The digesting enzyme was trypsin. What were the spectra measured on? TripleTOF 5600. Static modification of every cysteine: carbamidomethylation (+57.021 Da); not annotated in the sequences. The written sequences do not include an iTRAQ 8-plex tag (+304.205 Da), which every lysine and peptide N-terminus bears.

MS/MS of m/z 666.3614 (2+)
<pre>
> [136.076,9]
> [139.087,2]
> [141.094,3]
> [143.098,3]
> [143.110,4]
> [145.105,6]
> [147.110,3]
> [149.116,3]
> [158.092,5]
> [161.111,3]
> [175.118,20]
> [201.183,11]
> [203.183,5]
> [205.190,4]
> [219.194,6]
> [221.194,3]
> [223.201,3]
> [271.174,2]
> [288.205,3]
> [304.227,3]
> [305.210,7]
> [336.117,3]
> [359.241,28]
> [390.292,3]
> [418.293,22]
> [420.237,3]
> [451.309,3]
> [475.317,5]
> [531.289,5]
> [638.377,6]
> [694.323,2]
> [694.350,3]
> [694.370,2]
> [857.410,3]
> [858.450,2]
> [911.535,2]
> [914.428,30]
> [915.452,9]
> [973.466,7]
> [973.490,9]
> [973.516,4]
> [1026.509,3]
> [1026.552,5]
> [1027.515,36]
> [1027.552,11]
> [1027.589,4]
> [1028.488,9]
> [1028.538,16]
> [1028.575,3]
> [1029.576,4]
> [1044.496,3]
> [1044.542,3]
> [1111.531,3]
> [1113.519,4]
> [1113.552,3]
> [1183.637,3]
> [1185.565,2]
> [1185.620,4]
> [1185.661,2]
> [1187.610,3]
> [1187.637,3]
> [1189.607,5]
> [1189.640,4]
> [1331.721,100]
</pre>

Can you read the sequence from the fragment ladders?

The precursor m/z of 666.3614 at charge 2+ translates to a neutral mass of 1330.708 Da.

y ladder, read from the C-terminal end, beginning with water plus a proton (19.018):
y1 175.118: +156.100 = R
y2 288.205: +113.087 = L/I
y3 359.241: +71.036 = A
y5 531.289: +172.048 = a mass that would fit D + G
y6 694.350: +163.061 = Y
y7 857.410: +163.060 = Y
y8 914.428: +57.018 = G
Delta (MH+ - last y): 417.29 = L/I with the terminal +304.21

Series: b; read from: N-terminus; start: a proton (1.007):
b1 418.293: +417.286 = L/I with the terminal +304.21
b2 475.317: +57.024 = G
b3 638.377: +163.060 = Y
b5 858.450: +220.073 = a mass that would fit G + Y
b6 973.490: +115.040 = D
b7 1044.542: +71.052 = A
Step from the last b ion to MH+ less water: 269.16 = a stretch of undetermined residues

Between the cleavages of b 858.450 and y 531.289, by the precursor mass: 57.02 = G

Match: LGYYGDALR, calculated mass 1330.719 Da. The ladders do not distinguish L from I.

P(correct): 99%
Fragment matches: 136.076 -> imm Y; 158.092 -> y1-NH3; 175.118 -> y1; 271.174 -> y2-NH3; 288.205 -> y2; 305.210 -> tag ion; 336.117 -> internal YGD; 359.241 -> y3; 418.293 -> b1; 475.317 -> b2; 531.289 -> y5; 638.377 -> b3; 694.350 -> y6; 857.410 -> y7; 858.450 -> b5; 914.428 -> y8; 973.490 -> b6; 1026.509 -> b7-H2O; 1044.542 -> b7; 1331.721 -> parent